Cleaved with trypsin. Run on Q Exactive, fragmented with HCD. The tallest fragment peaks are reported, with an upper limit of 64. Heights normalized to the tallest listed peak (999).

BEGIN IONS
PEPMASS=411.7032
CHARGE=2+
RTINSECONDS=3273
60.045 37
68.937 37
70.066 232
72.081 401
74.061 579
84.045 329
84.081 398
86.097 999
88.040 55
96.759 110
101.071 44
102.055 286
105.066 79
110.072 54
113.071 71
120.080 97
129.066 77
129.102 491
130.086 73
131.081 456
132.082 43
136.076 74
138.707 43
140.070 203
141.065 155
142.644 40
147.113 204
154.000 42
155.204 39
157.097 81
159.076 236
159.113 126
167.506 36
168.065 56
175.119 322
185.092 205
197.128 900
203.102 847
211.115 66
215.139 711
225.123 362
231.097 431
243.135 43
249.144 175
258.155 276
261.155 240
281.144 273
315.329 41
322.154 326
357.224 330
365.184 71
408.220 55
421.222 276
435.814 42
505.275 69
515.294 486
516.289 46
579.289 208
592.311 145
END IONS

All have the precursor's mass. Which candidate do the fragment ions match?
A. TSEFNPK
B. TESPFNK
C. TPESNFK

B, i.e. TESPFNK. Counting the matched b and y ions gives 2 for A, 6 for B and 2 for C.

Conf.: very strong
Interpreted peaks:
147.113	y1+
261.155	y2+
408.220	y3+
505.275	y4+
592.311	y5+
231.097	b2+
129.102	y1-H2O+
130.086	y1-NH3+
74.061	a1+
203.102	a2+
60.045	Imm-S
70.066	Imm-P
84.045	Imm-E-H2O
84.081	Imm-K-NH3
102.055	Imm-E
120.080	Imm-F